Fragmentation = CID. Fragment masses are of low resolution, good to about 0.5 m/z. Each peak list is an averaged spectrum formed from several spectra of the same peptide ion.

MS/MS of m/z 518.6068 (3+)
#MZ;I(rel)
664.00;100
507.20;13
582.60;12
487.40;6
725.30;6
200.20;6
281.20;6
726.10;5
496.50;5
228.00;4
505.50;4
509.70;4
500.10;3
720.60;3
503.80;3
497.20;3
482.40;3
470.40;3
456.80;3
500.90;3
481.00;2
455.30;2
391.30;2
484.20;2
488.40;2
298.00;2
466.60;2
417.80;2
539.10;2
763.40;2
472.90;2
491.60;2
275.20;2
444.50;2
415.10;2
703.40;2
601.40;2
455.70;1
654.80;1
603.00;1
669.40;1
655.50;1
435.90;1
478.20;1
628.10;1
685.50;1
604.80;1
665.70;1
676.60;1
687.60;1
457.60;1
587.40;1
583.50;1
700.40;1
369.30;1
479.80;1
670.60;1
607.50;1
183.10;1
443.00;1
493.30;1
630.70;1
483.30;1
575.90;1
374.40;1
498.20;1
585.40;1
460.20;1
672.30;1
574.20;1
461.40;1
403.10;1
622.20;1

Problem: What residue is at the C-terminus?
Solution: K = lysine.

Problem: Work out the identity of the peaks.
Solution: 664.00: y11²⁺, 582.60: y10²⁺, 487.40: y4-H2O, 200.20: a2, 505.50: y4, 482.40: y8²⁺, 391.30: b3

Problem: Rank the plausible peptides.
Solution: NLYSIETIDTEKK, 99%

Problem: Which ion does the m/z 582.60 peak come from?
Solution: The peak at m/z 582.60 is assigned to y10²⁺, which represents the last 10 residues (SIETIDTEKK), charge 2+.